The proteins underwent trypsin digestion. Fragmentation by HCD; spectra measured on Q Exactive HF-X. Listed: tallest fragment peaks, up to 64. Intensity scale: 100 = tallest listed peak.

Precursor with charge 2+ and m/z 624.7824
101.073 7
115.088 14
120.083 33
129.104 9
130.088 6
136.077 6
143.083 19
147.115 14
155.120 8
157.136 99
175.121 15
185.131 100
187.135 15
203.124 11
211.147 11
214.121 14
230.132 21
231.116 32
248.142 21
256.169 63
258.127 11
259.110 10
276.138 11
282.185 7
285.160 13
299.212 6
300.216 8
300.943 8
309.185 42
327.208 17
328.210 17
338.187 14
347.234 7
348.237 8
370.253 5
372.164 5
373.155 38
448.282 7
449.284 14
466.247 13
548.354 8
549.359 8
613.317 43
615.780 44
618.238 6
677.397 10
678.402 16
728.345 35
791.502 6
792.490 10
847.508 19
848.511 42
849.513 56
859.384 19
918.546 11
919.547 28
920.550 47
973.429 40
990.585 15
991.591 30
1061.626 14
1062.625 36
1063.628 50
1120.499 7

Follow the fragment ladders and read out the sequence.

Given a precursor m/z of 624.7824 and a charge of 2+, the neutral mass equals 1247.550 Da.

y ladder, starting at 19.018 for water plus a proton, read from the C-terminus:
y1 175.121: +156.103 = R
y2 338.187: +163.066 = Y
y3 466.247: +128.060 = Q
y4 613.317: +147.070 = F
y5 728.345: +115.028 = D
y6 859.384: +131.039 = M
y7 973.429: +114.045 = N
y8 1120.499: +147.070 = F
Interval from the last y ion to the full peptide (MH+): 128.06 = Q

The assignment is QFNMDFQYR, and calculation gives its mass as 1247.539 Da.

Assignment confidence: 0.90
Peak identities:
  101.073 a1+
  120.083 immonium F
  136.077 immonium Y
  175.121 y1+
  248.142 a2+
  258.127 b2-H2O+
  259.110 b2-NH3+
  276.138 b2+
  338.187 y2+
  373.155 b3-NH3+
  466.247 y3+
  613.317 y4+
  615.780 precursor-H2O++
  618.238 b5-H2O+
  728.345 y5+
  859.384 y6+
  973.429 y7+
  1120.499 y8+